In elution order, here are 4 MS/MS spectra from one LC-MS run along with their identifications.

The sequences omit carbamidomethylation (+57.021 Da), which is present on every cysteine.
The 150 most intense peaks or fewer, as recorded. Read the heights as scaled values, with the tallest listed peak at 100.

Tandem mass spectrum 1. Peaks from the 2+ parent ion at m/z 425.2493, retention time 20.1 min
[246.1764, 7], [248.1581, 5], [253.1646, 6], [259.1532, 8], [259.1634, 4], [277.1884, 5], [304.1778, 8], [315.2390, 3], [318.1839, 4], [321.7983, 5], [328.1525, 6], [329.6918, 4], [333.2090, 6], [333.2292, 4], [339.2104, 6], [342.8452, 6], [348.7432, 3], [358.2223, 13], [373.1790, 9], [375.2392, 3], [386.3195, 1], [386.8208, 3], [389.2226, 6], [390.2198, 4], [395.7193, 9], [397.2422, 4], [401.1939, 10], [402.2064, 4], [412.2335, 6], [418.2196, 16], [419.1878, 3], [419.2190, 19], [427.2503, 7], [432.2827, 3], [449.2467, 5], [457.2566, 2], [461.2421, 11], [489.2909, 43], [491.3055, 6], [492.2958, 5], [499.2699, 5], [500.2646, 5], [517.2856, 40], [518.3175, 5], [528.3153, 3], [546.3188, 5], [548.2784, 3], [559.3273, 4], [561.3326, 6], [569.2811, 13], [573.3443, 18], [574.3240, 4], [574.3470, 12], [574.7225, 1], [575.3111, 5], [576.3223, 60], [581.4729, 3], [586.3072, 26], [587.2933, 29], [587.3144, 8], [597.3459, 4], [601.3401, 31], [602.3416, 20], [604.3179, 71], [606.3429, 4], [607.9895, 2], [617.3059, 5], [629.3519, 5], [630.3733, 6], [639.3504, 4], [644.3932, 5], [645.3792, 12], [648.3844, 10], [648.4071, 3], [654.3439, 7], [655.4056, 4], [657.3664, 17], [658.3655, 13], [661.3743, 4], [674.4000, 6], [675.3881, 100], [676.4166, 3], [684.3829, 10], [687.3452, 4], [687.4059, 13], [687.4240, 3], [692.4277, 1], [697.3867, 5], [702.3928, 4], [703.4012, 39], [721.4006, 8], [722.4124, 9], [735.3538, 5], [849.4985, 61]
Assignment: RFNVSVK
Match confidence: 0.90
Elemental formula: C38H64N12O10 | Monoisotopic mass: 848.4868 Da | Precursor error: -3.3 ppm | Protein: Cell division protein DipM (dipM, A0A0H3C9Q9) | Protein's organism: Caulobacter vibrioides
Interpreted peaks:
- 246.1764: y2
- 304.1778: b2
- 333.2090: y3
- 390.2198: a3
- 401.1939: b3-NH3
- 418.2196: b3
- 432.2827: y4
- 489.2909: a4
- 499.2699: b4-H2O
- 500.2646: b4-NH3
- 517.2856: b4
- 528.3153: y5-H2O
- 546.3188: y5
- 576.3223: a5
- 586.3072: b5-H2O
- 587.2933: b5-NH3
- 587.3144: b5-H2O M+1
- 604.3179: b5
- 675.3881: y6-H2O
- 703.4012: b6

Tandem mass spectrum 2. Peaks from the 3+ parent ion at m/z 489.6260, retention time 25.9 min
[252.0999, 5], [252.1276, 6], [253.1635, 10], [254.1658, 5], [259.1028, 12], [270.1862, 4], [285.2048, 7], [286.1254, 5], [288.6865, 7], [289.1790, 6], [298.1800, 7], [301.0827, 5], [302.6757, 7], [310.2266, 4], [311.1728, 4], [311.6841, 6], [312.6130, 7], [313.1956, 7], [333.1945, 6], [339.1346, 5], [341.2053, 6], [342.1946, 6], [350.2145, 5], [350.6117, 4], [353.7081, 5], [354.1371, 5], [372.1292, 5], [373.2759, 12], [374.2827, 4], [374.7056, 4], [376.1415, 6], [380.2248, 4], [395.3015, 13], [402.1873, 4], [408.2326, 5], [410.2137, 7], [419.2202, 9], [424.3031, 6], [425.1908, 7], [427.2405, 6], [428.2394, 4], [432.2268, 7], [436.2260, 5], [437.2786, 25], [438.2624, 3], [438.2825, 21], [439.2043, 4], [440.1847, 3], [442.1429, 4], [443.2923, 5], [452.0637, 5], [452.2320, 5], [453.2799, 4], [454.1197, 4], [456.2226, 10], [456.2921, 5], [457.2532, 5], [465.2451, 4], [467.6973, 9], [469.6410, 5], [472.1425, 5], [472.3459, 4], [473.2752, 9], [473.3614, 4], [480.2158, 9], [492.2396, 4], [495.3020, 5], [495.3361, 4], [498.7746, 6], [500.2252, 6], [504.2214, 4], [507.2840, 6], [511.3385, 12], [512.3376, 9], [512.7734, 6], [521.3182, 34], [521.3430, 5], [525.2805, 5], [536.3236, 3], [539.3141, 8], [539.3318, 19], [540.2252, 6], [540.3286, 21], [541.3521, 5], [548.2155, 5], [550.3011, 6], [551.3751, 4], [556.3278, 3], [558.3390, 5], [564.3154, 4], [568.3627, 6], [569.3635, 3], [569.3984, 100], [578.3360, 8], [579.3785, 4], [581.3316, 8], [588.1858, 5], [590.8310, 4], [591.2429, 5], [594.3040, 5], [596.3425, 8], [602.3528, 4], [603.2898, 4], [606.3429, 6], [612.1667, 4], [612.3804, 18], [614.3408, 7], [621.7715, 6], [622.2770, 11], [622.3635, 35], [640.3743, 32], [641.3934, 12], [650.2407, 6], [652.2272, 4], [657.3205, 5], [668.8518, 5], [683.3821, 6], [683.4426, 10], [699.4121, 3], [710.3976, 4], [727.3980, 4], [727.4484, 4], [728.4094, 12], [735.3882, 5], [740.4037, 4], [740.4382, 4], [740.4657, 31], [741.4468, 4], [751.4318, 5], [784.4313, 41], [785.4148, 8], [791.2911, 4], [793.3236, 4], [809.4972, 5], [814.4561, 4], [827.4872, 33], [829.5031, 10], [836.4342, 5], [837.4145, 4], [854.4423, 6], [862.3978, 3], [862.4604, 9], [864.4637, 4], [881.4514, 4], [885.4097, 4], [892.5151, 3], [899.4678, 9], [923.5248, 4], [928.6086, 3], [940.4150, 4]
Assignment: LRPATTSGNPVLLK
Match confidence: 0.99
Elemental formula: C65H115N19O19 | Monoisotopic mass: 1465.8617 Da | Precursor error: -3.7 ppm | Protein: Protease II PtrB (ptrB, A0A0H3C724) | Protein's organism: Caulobacter vibrioides
Interpreted peaks:
- 253.1635: b2-NH3
- 259.1028: SGN internal
- 270.1862: b2
- 285.2048: y5 2+
- 311.6841: b6-H2O 2+
- 350.2145: b3-NH3
- 373.2759: y3
- 374.2827: y3 M+1
- 472.3459: y4
- 521.3182: b5-H2O
- 539.3318: b5
- 569.3984: y5
- 590.8310: y12-NH3 2+
- 612.3804: a6
- 622.3635: b6-H2O
- 640.3743: b6
- 683.4426: y6
- 699.4121: a7
- 727.3980: b7
- 740.4657: y7
- 784.4313: b8
- 809.4972: y8-H2O
- 827.4872: y8
- 881.4514: b9-NH3

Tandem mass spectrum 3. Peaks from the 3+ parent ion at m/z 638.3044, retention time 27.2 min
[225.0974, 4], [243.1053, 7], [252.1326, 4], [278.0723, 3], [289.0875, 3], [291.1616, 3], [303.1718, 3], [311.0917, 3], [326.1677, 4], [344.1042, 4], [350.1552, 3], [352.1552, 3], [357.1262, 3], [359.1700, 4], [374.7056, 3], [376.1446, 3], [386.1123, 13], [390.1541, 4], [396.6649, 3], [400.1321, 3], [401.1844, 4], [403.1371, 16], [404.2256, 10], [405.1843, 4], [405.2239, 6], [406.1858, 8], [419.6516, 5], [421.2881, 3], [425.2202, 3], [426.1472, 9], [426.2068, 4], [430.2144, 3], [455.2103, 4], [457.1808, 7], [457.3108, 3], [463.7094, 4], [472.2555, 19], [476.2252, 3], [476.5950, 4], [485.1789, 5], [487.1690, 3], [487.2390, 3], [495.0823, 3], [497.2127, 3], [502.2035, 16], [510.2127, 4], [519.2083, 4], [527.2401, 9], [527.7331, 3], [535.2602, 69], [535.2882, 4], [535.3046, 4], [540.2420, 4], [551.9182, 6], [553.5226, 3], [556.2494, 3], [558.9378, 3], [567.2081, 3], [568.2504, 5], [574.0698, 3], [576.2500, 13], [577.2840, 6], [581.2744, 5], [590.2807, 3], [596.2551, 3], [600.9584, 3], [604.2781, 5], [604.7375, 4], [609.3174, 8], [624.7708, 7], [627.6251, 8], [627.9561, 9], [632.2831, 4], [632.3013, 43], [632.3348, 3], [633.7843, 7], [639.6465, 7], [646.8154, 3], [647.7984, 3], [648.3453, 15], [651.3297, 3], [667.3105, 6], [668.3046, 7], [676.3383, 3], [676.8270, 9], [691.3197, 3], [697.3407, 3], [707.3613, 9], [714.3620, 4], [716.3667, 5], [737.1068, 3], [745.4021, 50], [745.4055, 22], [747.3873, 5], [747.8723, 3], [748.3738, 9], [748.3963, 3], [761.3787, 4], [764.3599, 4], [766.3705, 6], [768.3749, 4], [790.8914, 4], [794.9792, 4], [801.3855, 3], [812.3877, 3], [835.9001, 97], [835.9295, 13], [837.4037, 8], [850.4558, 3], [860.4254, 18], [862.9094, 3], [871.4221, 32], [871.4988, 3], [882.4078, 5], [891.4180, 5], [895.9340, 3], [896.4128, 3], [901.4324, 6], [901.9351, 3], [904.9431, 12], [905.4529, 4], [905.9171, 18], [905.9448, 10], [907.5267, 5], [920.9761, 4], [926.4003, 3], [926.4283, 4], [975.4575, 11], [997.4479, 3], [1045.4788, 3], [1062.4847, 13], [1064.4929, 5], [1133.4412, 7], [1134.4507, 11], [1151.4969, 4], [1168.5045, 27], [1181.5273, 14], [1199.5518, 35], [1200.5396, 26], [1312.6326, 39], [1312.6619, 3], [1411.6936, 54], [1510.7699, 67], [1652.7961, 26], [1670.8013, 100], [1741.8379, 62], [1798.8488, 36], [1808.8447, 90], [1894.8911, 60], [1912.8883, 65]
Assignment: NGACVVIHSDDPIMTQR
Match confidence: 0.99
Elemental formula: C78H129N25O27S2 | Monoisotopic mass: 1911.8931 Da | Precursor error: -0.9 ppm | Protein: Imidazolonepropionase related amidohydrolase (CCNA_02050, A0A0H3C824) | Protein's organism: Caulobacter vibrioides
Interpreted peaks:
- 225.0974: b3-H2O
- 243.1053: b3
- 303.1718: y2
- 326.1677: DPI internal
- 386.1123: b4-NH3
- 403.1371: b4
- 404.2256: y3
- 426.2068: b8 2+
- 472.2555: CVVI internal
- 485.1789: b5-NH3
- 502.2035: b5
- 527.2401: b10 2+
- 535.2602: y4
- 576.2500: b11-NH3 2+
- 624.7708: b12-NH3 2+
- 632.3013: parent-H2O 3+
- 648.3453: y5
- 697.3407: b7-NH3
- 714.3620: b7
- 745.4021: y6
- 747.3873: y13-NH3 2+
- 835.9001: y14 2+
- 860.4254: y7
- 862.9094: y15-NH3 2+
- 871.4221: y15 2+
- 891.4180: y16-NH3 2+
- 975.4575: y8
- 1045.4788: y9-NH3
- 1062.4847: y9
- 1151.4969: b11-NH3
- 1168.5045: b11
- 1181.5273: y10-H2O
- 1199.5518: y10
- 1312.6326: y11
- 1411.6936: y12
- 1510.7699: y13
- 1652.7961: y14-H2O
- 1670.8013: y14
- 1741.8379: y15
- 1798.8488: y16
- 1912.8883: parent

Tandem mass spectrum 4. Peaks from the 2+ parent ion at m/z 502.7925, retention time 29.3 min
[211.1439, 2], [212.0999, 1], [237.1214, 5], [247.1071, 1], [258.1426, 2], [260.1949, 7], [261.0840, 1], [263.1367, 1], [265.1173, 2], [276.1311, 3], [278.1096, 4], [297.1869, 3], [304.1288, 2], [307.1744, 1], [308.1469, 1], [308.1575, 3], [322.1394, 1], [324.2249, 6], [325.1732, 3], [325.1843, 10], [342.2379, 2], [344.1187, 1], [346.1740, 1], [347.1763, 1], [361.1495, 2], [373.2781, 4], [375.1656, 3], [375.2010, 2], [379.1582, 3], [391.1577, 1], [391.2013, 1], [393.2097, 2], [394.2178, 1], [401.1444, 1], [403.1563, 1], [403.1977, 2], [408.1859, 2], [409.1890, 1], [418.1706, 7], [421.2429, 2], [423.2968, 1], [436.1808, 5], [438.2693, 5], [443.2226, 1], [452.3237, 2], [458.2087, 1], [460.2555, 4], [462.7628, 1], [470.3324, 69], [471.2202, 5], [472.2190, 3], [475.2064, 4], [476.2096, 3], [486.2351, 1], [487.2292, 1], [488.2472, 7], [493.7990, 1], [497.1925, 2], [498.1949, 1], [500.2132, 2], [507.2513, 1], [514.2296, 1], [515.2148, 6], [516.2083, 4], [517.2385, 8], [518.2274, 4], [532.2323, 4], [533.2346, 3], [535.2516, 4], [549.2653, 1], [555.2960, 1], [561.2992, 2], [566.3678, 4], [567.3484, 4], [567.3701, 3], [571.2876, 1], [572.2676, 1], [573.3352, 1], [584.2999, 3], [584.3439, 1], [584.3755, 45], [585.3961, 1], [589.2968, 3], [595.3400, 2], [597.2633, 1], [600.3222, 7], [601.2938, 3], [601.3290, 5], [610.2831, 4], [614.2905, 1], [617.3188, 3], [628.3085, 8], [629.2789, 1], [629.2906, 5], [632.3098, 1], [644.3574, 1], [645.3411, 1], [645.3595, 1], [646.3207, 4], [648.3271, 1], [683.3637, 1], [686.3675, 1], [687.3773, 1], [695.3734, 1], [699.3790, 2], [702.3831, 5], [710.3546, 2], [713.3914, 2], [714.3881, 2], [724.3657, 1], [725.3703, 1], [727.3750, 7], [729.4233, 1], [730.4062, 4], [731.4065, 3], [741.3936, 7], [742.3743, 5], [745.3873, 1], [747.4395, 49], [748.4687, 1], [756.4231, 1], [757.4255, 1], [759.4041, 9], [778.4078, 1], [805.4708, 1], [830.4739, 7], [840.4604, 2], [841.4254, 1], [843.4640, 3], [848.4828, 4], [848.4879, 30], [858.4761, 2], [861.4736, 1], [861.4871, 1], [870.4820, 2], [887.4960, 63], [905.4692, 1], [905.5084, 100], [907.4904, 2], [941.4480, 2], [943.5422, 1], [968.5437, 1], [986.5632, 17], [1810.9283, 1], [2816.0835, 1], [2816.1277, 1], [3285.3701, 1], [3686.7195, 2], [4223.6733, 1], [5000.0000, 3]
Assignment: VGTYNPLLK
Match confidence: 0.99
Elemental formula: C47H77N11O13 | Monoisotopic mass: 1003.5702 Da | Precursor error: +0.2 ppm | Protein: Small ribosomal subunit protein bS16 (rpsP, B8GVS9) | Protein's organism: Caulobacter vibrioides
Interpreted peaks:
- 211.1439: PL internal
- 237.1214: TY-CO internal
- 247.1071: TY-H2O internal
- 258.1426: b3
- 260.1949: y2
- 265.1173: TY internal
- 304.1288: GTY-H2O internal
- 322.1394: GTY internal
- 325.1843: NPL internal
- 361.1495: TYN-H2O internal
- 373.2781: y3
- 375.1656: YNP internal
- 379.1582: TYN internal
- 403.1977: b4-H2O
- 436.1808: GTYN internal
- 438.2693: NPLL internal
- 452.3237: y4-H2O
- 470.3324: y4
- 488.2472: YNPL internal
- 517.2385: b5-H2O
- 518.2274: b5-NH3
- 535.2516: b5
- 567.3484: y5-NH3
- 584.3755: y5
- 614.2905: b6-H2O
- 632.3098: b6
- 727.3750: b7-H2O
- 730.4062: y6-NH3
- 731.4065: y6-NH3 M+1
- 745.3873: b7
- 747.4395: y6
- 830.4739: y7-H2O
- 840.4604: b8-H2O
- 848.4879: y7
- 858.4761: b8
- 887.4960: y8-H2O
- 905.5084: y8

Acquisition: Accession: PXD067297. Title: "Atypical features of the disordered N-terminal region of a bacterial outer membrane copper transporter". The sample derives from Caulobacter vibrioides NA1000. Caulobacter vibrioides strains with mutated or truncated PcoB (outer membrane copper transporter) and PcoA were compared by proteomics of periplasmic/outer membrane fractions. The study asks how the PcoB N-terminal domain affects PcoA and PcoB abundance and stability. Experimental condition: strain: NA1000; medium: PYE. The protease used was trypsin. Note that the instrument was timsTOF Pro.